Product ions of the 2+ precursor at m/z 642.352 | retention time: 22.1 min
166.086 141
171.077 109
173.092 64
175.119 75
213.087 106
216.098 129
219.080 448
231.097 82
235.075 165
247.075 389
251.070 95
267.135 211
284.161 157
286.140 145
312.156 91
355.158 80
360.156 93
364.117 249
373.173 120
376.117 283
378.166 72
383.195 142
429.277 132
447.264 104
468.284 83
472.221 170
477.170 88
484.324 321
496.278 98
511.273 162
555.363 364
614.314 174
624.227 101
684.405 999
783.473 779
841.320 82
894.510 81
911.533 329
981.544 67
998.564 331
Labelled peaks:
- y1, 175.119
- internal SQ, 216.098
- b3, 286.140
- b4-H2O, 355.158
- b4, 373.173
- y8-H2O 2+, 447.264
- y4, 484.324
- y5, 555.363
- y6, 684.405
- y7, 783.473
- y8-NH3, 894.510
- y8, 911.533
- y9-NH3, 981.544
- y9, 998.564
Assignment: GDLSQVEAPLVR
Certainty: 0.99
Calculated monoisotopic mass: 1282.6881 Da
Matched intensity: 50%
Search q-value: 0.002
Measured neutral mass: 1282.689 Da

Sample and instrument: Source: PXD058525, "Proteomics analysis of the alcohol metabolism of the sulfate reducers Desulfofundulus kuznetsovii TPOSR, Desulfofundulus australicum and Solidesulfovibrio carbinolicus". enzyme=trypsin. MS2 spectra: HCD, acquired on Orbitrap Exploris 480.